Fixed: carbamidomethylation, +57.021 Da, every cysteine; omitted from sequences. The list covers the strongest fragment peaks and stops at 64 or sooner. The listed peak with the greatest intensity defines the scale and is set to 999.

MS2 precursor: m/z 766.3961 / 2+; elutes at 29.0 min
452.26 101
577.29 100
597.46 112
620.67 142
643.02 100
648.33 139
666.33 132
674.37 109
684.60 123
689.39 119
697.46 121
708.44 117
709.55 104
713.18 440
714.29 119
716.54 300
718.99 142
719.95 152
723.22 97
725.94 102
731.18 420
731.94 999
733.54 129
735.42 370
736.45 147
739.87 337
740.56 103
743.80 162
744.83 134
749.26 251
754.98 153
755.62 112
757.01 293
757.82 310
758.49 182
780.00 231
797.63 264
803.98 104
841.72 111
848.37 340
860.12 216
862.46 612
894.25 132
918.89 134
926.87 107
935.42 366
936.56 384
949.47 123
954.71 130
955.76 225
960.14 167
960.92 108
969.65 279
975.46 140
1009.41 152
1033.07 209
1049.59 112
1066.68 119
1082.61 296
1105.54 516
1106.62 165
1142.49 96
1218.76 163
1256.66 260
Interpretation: LAEIGLSLSQEDEK
Chance of being right: 0.99
Mods: none; Formula: C65H110N16O26; Theoretical neutral mass: 1530.7777 Da; Precursor error: -0.0 ppm; Share of listed intensity explained: 25%; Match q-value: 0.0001; Source protein: DNA-directed RNA polymerase subunit alpha (rpoA, A0A0U2WQZ9); Residues: 303-316; Protein's organism: Eubacterium limosum; Residues whose order the peaks leave open: L1-A2, G5-L6, Q10-D12, E13-K14
Peak annotations:
  648.33 y5
  735.42 y6
  848.37 y7
  935.42 y8
  1105.54 y10
  1218.76 y11
  674.37 y12(2+)
  597.46 b6
  797.63 b8
  1256.66 b12
  757.82 prec-H2O(2+)
  736.45 y6 isotope
  1106.62 y10 isotope

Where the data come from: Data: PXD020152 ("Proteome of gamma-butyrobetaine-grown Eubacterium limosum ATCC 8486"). The biological material was derived from Eubacterium limosum. Recorded for this sample: strain: ATCC 8486; genome: CP019962.1; material: cells; treatment: gamma-butyrobetaine as growth substrate; dose: 50 mM; medium: defined anaerobic low salt medium. The digesting enzyme was trypsin. The instrument in this experiment was Orbitrap Fusion. Fragment masses are of low resolution, good to about 0.5 m/z.